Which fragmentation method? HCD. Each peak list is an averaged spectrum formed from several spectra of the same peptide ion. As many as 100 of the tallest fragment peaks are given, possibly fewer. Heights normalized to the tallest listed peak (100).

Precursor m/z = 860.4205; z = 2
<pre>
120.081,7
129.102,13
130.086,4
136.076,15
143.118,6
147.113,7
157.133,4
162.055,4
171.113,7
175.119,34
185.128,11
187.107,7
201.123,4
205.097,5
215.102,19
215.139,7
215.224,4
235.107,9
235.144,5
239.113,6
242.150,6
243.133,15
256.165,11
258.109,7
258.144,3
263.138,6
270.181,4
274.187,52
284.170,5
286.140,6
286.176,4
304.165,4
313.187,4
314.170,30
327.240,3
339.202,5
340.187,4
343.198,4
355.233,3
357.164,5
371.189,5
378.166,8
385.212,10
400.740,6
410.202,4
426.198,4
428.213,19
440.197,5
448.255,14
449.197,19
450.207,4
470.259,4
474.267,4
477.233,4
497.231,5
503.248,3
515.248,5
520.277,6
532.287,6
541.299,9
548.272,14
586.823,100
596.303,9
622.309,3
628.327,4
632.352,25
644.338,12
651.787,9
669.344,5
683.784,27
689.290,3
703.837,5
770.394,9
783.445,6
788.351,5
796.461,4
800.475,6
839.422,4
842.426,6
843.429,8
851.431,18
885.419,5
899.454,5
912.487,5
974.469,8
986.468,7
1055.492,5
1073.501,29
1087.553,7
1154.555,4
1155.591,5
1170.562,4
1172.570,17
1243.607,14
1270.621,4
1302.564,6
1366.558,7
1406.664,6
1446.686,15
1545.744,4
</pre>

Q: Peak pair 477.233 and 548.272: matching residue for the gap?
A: Between the peaks lies a gap of 71.039, matching alanine (A), for which the residue mass is 71.037.

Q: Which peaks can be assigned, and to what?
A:
* 147.113 = y1
* 284.170 = y2
* 532.287 = y4
* 669.344 = y5
* 770.394 = y6
* 885.419 = y7
* 986.468 = y8
* 1073.501 = y9
* 1172.570 = y10
* 1243.607 = y11
* 622.309 = y11++
* 1406.664 = y12
* 703.837 = y12++
* 215.102 = b2
* 314.170 = b3
* 477.233 = b4
* 548.272 = b5
* 129.102 = y1-H2O
* 130.086 = y1-NH3
* 1055.492 = y9-H2O
* 1154.555 = y10-H2O
* 187.107 = a2
* 286.176 = a3
* 520.277 = a5
* 258.144 = internal-AVS
* 378.166 = internal-DVY
* 449.197 = internal-DVYA
* 120.081 = immonium F
* 136.076 = immonium Y
* 450.207 = internal-DVYA isotope

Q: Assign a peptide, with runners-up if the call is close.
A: VDVYAVSTDTHFTHK (99%)

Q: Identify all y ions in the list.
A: y1, y2, y4, y5, y6, y7, y8, y9, y10, y11 and y12.

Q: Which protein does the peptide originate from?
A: Alkyl hydroperoxide reductase C (ahpC, P0AE08), residues 66 to 80.

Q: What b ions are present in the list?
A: b2, b3, b4 and b5.